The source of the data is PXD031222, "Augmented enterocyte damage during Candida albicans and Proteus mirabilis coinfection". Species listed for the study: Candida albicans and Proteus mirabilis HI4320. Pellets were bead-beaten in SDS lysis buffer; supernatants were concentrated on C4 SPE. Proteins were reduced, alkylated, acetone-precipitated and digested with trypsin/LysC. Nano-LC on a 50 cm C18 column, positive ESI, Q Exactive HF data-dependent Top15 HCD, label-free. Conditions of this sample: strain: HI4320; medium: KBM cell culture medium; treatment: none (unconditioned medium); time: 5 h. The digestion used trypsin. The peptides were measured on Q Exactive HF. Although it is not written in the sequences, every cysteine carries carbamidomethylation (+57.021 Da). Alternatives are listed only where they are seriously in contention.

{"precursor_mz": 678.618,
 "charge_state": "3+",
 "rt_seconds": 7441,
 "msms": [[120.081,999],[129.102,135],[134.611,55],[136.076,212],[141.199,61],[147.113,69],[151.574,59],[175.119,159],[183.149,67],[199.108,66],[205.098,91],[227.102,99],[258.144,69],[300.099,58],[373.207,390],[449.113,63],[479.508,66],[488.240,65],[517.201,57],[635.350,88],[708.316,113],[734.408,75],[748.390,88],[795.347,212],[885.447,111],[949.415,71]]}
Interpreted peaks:
120.081,imm. F
373.207,y3
795.347,y7
136.076,imm. Y
129.102,y1-H2O
708.316,y6
227.102,internal PE
258.144,y2-H2O
147.113,y1
199.108,internal PE-CO
488.240,y4
Candidate: EDYHFDDGLFSGYDPEK
Conf.: 0.90
Chemical formula: C92H120N20O33
Bond coverage: 5 of 16
Protein: Formate dehydrogenase-O, major subunit (fdoG, B4F0S4)
Taxon: Proteus mirabilis
Order not fixed by the main ion series: E1-F10, G12-Y13, P15-E16